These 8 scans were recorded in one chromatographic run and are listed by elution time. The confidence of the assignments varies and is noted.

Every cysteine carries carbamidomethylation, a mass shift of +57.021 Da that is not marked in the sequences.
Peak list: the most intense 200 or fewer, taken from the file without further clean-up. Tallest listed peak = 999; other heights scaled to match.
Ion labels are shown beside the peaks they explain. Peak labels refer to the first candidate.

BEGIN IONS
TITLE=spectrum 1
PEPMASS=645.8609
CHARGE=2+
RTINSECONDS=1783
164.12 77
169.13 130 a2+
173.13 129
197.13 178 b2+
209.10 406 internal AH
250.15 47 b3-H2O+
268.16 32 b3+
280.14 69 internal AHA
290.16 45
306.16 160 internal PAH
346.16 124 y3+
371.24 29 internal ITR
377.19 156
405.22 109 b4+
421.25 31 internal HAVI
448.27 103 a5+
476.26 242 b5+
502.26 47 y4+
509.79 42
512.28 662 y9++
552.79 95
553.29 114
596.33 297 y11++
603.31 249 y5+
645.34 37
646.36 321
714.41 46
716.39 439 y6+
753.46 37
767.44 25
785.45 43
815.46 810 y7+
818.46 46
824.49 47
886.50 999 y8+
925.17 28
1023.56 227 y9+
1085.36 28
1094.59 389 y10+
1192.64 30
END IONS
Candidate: VPAHAVITRPET
Confidence in the match: high
Chemical formula: C57H95N17O17
Calculated monoisotopic mass: 1289.7092 Da
Precursor neutral mass: 1289.707 Da
Residues the ladder does not order: P10-T12

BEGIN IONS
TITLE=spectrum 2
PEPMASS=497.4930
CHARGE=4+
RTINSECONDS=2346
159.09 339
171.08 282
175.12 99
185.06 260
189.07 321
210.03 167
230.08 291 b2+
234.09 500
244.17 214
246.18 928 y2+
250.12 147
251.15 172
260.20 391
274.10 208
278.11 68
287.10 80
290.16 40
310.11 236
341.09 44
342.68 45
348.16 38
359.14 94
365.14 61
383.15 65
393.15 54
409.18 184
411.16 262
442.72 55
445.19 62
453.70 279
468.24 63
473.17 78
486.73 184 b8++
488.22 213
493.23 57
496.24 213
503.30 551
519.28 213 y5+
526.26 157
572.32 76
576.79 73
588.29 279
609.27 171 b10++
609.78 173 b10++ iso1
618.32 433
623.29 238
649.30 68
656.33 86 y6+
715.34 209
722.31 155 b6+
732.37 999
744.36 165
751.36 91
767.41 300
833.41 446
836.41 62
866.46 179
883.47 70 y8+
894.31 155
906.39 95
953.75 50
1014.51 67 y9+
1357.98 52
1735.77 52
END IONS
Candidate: DNSKNYIHMNIHSADVK selected as M+1
Confidence in the match: high
Chemical formula: C84H132N26O28S
Calculated monoisotopic mass: 1984.9425 Da
Precursor neutral mass: 1985.943 Da (M+1 peak)
Residues the ladder does not order: D1-N2, S3-Y6, I7-H8, S13-D15, V16-K17

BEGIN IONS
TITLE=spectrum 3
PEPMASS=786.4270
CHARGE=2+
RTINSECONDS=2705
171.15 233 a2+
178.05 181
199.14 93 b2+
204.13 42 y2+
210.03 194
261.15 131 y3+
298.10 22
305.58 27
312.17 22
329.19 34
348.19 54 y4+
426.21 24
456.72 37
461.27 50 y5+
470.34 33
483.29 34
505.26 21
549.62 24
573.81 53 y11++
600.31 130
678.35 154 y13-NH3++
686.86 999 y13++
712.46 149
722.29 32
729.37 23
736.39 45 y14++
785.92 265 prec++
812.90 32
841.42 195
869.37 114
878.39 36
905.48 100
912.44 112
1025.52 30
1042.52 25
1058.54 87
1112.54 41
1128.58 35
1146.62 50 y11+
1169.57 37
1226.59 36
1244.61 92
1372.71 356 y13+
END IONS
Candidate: VVPEGIRTEELSGGK selected as M+1
Confidence in the match: high
Chemical formula: C67H115N19O24
Calculated monoisotopic mass: 1569.8362 Da
Precursor neutral mass: 1570.839 Da (M+1 peak)
Residues the ladder does not order: P3-E4, G5-E10, G14-K15

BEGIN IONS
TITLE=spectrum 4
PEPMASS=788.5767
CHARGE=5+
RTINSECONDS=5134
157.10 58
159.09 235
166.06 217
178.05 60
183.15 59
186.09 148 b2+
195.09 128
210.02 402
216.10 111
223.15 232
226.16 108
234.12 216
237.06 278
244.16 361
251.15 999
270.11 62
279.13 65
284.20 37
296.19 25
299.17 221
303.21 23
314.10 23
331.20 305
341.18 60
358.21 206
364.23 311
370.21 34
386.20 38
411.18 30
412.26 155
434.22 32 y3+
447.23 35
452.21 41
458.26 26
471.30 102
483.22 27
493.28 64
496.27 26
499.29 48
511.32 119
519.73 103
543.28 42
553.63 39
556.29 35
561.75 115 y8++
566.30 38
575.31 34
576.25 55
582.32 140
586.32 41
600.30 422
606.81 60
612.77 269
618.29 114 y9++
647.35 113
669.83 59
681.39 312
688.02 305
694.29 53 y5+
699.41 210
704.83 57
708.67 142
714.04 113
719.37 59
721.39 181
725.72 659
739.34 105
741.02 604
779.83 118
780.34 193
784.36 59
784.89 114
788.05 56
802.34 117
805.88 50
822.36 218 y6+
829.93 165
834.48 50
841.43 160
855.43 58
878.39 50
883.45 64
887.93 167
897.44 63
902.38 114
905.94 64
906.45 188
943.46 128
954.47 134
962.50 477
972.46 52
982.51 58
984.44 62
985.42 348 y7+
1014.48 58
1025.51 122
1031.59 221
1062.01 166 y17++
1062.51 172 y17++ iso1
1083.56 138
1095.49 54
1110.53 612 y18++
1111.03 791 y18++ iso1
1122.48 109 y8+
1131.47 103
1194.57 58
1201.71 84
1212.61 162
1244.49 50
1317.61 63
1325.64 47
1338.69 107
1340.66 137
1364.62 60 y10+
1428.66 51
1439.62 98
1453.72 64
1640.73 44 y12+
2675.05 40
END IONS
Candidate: ANSQDMETFKTEVHVPPGSKIEFELHYQEMMQR selected as M+2
Confidence in the match: fairly high
Chemical formula: C171H262N46O55S3
Calculated monoisotopic mass: 3935.8281 Da
Precursor neutral mass: 3937.847 Da (M+2 peak)
Residues the ladder does not order: A1-N2, S3-V15, P17-I21, E22-F23, E29-M30, M31-R33

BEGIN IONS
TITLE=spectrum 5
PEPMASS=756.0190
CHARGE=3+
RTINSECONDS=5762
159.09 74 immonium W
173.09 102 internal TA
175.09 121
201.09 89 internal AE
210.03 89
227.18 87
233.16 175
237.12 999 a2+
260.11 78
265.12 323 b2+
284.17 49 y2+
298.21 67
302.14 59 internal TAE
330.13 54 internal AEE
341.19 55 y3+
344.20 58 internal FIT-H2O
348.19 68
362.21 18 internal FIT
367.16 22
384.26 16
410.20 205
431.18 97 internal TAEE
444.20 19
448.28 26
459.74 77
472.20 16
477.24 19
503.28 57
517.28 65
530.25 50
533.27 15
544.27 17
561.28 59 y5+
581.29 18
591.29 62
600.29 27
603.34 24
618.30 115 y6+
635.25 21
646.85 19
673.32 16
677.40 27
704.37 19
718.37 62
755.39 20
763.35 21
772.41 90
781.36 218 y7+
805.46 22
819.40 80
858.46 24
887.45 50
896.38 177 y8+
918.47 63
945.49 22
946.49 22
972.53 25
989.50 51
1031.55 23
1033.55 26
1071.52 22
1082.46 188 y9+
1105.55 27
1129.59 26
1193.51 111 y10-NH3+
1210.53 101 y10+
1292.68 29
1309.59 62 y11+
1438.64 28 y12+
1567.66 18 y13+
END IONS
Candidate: TYFITAEEVQWDYGGYGHK selected as M+2
Confidence in the match: high
Chemical formula: C106H142N24O32
Calculated monoisotopic mass: 2263.0222 Da
Precursor neutral mass: 2265.035 Da (M+2 peak)
Residues the ladder does not order: T1-Y2, F3-A6, G15-Y16, H18-K19

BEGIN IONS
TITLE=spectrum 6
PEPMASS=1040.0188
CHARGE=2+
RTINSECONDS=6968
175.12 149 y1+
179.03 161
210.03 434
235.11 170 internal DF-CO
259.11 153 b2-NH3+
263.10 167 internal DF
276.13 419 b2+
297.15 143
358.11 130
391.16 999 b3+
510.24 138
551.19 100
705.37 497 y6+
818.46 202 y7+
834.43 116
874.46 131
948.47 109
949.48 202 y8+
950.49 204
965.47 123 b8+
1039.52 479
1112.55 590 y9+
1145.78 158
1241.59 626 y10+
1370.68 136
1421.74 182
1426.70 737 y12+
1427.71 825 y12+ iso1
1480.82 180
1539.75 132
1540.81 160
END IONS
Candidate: FQDFLGKEYMIAMQSLR selected as M+2
Confidence in the match: high
Chemical formula: C94H145N23O26S2
Calculated monoisotopic mass: 2076.0173 Da
Precursor neutral mass: 2078.023 Da (M+2 peak)
Residues the ladder does not order: F1-Q2, F4-L5, G6-K7, A12-L16

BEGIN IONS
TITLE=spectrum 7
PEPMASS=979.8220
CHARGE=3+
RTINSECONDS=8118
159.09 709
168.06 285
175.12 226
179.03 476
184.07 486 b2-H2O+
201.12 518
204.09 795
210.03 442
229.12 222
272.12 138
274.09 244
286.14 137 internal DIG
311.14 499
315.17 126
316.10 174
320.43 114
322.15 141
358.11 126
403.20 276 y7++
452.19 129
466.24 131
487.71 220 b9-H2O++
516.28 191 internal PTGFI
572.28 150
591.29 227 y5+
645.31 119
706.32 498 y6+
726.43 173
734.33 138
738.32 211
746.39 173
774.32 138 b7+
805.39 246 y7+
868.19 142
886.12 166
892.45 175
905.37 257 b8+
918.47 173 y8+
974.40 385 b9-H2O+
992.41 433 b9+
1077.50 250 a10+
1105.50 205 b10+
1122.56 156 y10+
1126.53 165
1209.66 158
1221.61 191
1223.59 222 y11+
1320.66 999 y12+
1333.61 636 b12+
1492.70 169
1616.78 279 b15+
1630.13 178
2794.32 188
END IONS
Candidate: NSERDATMSILDIGLPTGFIVDTDDLK selected as M+1
Confidence in the match: fairly high
Chemical formula: C126H206N32O46S
Calculated monoisotopic mass: 2935.4485 Da
Precursor neutral mass: 2936.444 Da (M+1 peak)
Residues the ladder does not order: N1-T7, L11-D12, I13-L15, G18-F19, T23-K27

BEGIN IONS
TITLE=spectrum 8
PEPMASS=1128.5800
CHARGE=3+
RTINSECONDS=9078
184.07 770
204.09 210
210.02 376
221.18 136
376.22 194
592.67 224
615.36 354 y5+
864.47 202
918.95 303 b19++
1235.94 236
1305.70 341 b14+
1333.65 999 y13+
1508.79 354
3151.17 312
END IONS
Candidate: KHGGVIMGAIGNAVGLMDDLVGGMSALSDLHAFK selected as M+2
Confidence in the match: low
Precursor neutral mass: 3382.718 Da (M+2 peak)

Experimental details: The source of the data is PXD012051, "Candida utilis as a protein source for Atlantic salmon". Sample origin: Salmo salar. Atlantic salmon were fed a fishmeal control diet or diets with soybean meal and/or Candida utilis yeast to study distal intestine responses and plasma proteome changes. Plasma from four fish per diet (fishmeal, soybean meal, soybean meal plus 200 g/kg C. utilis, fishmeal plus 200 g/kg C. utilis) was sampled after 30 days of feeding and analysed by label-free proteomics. Experimental condition: material: blood plasma. The protease used was trypsin. Spectrometer: Q Exactive.